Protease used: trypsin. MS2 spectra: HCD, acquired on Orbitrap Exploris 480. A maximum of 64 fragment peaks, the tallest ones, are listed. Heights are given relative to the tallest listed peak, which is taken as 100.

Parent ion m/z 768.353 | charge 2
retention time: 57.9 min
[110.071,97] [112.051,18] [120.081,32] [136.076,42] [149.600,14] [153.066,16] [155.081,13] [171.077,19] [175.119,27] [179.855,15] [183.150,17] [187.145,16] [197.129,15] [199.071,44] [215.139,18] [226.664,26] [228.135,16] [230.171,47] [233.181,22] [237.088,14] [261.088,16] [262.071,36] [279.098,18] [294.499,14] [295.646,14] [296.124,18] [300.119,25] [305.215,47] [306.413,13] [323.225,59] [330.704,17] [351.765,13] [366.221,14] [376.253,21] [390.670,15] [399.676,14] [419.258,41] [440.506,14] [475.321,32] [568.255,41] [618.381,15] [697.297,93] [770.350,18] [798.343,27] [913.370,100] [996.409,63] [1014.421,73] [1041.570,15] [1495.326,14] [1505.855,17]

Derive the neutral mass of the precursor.
1534.691 Da, obtained as 2 × (m/z − 1.00728).

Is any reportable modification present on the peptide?
Yes. What should be reported: a TMTpro tag on the N-terminus and methylthio (MMTS) blocking on C2.

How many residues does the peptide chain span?
Residues: 10.

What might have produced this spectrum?
[TMTpro]-NC[Methylthio]ETDTLINY
ID confidence: firm
Next best: none

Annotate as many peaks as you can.
  296.12 y2 +NY
  419.26 b1 +[TMTpro]-N
  568.26 b2 +C[Methylthio]
  697.30 b3 +E
  798.34 b4 +T
  913.37 b5 +D
  1014.42 b6 +T
  279.10 y2-17
  996.41 b6-18
  770.35 a4
  136.08 imm(Y)
  305.22 cleaved tag

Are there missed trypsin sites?
None.